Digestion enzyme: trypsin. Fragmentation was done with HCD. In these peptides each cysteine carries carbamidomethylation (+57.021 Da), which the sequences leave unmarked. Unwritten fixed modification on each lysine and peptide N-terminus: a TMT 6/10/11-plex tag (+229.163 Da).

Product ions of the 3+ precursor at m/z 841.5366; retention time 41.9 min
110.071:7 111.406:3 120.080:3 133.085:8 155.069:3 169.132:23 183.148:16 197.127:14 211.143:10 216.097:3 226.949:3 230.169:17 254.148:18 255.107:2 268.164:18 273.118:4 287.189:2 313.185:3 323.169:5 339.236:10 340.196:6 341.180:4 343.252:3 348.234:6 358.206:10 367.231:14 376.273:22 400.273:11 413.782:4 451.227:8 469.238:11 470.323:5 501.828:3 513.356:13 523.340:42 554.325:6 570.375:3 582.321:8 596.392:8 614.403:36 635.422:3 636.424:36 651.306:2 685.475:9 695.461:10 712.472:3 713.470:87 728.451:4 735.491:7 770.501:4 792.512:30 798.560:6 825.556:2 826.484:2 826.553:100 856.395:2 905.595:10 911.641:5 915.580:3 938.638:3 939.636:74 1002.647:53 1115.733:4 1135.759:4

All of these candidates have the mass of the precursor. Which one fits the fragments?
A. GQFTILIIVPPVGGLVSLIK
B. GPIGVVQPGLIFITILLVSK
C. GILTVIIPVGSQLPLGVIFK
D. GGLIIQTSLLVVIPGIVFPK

Choice C, GILTVIIPVGSQLPLGVIFK. Matched b and y fragment ions: 2 for A, 2 for B, 17 for C and 3 for D.

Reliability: very strong, 99%
Peak annotations: [(376.273, "y1 +K"), (523.340, "y2 +F"), (636.424, "y3 +I"), (735.491, "y4 +V"), (792.512, "y5 +G"), (905.595, "y6 +L"), (1002.647, "y7 +P"), (501.828, "y7²⁺"), (1115.733, "y8 +L"), (287.189, "b1 +G"), (400.273, "b2 +I"), (513.356, "b3 +L"), (614.403, "b4 +T"), (713.470, "b5 +V"), (826.553, "b6 +I"), (939.636, "b7 +I"), (1135.759, "b9 +PV"), (596.392, "b4-H2O"), (695.461, "b5-H2O"), (685.475, "a5"), (798.560, "a6"), (911.641, "a7"), (169.132, "internal PV-CO"), (183.148, "internal IP-CO"), (197.127, "internal PV"), (211.143, "internal IP"), (216.097, "internal SQ"), (254.148, "internal PVG"), (255.107, "internal GSQ-H2O"), (268.164, "internal PLG"), (273.118, "internal GSQ"), (341.180, "internal PVGS"), (367.231, "internal IPVG"), (469.238, "internal PVGSQ"), (582.321, "internal PVGSQL"), (120.080, "imm F"), (230.169, "intact tag")]